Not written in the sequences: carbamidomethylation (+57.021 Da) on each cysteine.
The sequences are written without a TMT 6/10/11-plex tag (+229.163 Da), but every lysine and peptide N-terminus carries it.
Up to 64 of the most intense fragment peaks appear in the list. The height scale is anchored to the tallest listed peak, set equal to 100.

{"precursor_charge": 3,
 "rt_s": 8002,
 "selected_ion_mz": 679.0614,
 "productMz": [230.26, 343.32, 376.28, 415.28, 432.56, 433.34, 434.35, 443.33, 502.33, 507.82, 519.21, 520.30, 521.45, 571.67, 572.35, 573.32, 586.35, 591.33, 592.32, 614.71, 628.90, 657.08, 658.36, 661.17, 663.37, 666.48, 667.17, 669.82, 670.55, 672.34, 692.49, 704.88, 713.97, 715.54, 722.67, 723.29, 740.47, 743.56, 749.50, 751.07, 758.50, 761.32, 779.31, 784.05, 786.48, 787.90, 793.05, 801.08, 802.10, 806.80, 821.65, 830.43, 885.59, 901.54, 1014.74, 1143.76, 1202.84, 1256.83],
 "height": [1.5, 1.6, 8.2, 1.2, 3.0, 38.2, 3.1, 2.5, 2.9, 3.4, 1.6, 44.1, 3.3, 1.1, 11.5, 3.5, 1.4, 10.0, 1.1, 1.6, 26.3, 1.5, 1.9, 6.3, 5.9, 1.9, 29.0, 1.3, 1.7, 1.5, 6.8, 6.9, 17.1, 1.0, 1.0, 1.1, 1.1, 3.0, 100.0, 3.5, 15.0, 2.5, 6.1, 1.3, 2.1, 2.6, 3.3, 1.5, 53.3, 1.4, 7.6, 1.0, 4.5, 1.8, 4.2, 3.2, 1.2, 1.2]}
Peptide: LATASLVEEISTASGK
Estimated probability: 99%
Could also be: -
Calculated mass: 2034.1614 Da
Precursor mass error: +0.5 ppm
Share of listed intensity explained: 79%
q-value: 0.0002
From protein: T-complex protein 1 subunit delta (PAPYR_8727, A0ABQ8UA52)
Taxon: Paratrimastix pyriformis
Neutral mass: 2034.162 Da
Order not shown by the fragments: L1-L6
Ions assigned:
749.50	b13-H2O 2+
802.10	b14 2+
520.30	y3
433.34	y2
628.90	b10 2+
713.97	b12-H2O 2+
758.50	b13 2+ or a6
572.35	b9 2+
591.33	y4
376.28	y1
821.65	b15-H2O 2+
692.49	y5
779.31	y6
663.37	b11-H2O 2+
885.59	b7
1014.74	b8
507.82	b8 2+
521.45	y3 isotope
793.05	b14-H2O 2+
1143.76	b9
434.35	y2 isotope
786.48	b6
592.32	y4 isotope

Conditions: Taxonomy: Paratrimastix pyriformis. Conditions of this sample: material: cells; tmt channels: differential centrifugation subcellular fractions (LOPIT). Enzyme: trypsin. Mass spectrometer Orbitrap Fusion, fragmentation CID. The fragment scans are low resolution (about ±0.5 m/z).